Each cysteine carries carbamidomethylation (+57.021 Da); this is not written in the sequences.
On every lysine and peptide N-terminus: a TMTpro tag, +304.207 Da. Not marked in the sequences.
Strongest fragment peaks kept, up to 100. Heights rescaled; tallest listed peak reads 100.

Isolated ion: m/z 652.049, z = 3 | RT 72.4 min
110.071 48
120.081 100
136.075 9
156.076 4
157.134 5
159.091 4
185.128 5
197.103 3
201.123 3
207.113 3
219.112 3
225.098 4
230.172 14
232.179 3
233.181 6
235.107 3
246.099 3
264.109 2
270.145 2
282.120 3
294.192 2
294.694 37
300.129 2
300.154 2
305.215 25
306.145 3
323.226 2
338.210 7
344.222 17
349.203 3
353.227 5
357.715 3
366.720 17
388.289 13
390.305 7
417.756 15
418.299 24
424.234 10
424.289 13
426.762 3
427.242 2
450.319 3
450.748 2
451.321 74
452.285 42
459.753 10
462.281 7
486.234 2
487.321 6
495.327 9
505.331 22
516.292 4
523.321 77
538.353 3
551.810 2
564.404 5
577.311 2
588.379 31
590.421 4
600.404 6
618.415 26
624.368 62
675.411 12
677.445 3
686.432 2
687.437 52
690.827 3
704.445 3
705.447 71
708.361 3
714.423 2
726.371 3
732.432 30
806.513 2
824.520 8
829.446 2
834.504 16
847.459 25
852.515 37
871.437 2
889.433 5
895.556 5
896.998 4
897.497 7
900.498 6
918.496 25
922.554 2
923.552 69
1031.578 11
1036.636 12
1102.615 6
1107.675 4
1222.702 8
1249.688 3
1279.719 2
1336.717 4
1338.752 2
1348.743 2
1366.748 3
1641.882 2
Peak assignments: 110.071 [immonium H], 120.081 [immonium F], 157.134 [int(AL-CO)], 185.128 [int(AL)], 197.103 [int(SH-CO)], 201.123 [int(SL)], 207.113 [int(SF-CO)], 219.112 [int(FA)], 225.098 [int(SH)], 235.107 [int(SF)], 264.109 [int(GSH-H2O)], 282.120 [int(GSH)], 294.694 [y2++], 300.154 [int(LAD)], 305.215 [cleaved tag], 306.145 [int(SFA)], 338.210 [y3++], 357.715 [y4-H2O++], 366.720 [y4++], 390.305 [a1], 418.299 [b1], 424.234 [y5++], 450.748 [y6-H2O++], 451.321 [y1], 459.753 [y6++], 487.321 [b2-H2O], 505.331 [b2], 516.292 [y7++], 551.810 [y8++], 588.379 [y2], 590.421 [a3], 600.404 [b3-H2O], 618.415 [b3], 675.411 [y3], 687.437 [b4-H2O], 705.447 [b4], 714.423 [y4-H2O], 732.432 [y4], 824.520 [a5], 829.446 [y5-H2O], 834.504 [b5-H2O], 847.459 [y5], 852.515 [b5], 895.556 [a6], 918.496 [y6], 923.552 [b6], 1031.578 [y7], 1036.636 [b7], 1102.615 [y8], 1107.675 [b8], 1222.702 [b9], 1249.688 [y9], 1279.719 [b10], 1336.717 [y10], 1338.752 [a11], 1348.743 [b11-H2O], 1366.748 [b11]
Leading candidate: LSLSFALADGSHK - firm, 99%
Monoisotopic mass: 1953.1181 Da
Protein's organism: Homo sapiens
Residues whose order the peaks leave open: none

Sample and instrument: This sample is of Homo sapiens origin. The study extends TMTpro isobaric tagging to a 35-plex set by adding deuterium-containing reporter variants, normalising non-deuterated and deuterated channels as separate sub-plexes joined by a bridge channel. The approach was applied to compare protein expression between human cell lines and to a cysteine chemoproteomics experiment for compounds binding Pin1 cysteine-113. Experimental condition: material: cells. Protein cleavage by trypsin. Tandem mass spectra were obtained by HCD.